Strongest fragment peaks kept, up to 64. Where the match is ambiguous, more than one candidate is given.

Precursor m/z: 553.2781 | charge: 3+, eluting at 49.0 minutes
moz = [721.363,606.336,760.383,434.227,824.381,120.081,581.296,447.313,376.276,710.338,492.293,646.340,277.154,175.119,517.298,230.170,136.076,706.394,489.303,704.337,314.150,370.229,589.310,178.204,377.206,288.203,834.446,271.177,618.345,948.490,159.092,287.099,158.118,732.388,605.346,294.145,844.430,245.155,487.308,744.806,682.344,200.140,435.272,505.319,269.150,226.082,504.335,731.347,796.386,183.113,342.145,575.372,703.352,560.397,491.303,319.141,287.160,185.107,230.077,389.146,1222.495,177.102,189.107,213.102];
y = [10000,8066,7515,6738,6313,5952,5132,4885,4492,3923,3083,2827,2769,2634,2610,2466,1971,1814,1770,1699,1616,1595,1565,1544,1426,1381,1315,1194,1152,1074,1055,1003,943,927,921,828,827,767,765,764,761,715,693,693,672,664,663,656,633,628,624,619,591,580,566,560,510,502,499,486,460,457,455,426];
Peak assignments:
y1 +R 175.119
y2 +L 288.203
y3 +F 435.272
y4 +G 492.293
y5 +N 606.336
y6 +D 721.363
y7 +I 834.446
y8 +N 948.490
b1 +[TMT6plex]-M[Oxidation] 377.206
b2 +G 434.227
b3 +F 581.296
b4 +E 710.338
b5 +N 824.381
y2-17 271.177
y5-17 589.310
y6-18 703.352
y6-17 704.337
b2-64 370.229
b3-64 517.298
b4-64 646.340
b5-64 760.383
a4 682.344
a5 796.386
int. DN 230.077
int. DNG 287.099
int. NGF 319.141
imm. F 120.081
tag ion 230.170
Proposed sequence: [TMT6plex]-M[Oxidation]GFENIDNGFLR - 99%
Elemental formula: C70[13C]4H113N18[15N]O22S
Theoretical neutral mass: 1656.8133 Da
Error: -0.5 ppm
Bonds covered: 11 of 11
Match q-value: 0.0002
Taxon: Mus musculus
Observed mass: 1656.812 Da

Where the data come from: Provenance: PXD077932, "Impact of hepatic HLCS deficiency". Species sampled: Mus musculus. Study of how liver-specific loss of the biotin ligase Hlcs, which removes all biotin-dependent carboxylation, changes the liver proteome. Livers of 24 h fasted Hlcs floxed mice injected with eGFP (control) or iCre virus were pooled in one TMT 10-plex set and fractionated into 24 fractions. Sample conditions: run type: fraction series; material: liver; genotype: Hlcs floxed; time: 24 h fasted; tmt mix: eGFP-injected control and iCre-injected Hlcs liver knockout; fraction: 1. Proteolytic enzyme: trypsin. How were the spectra acquired? On Orbitrap Fusion Lumos, using HCD.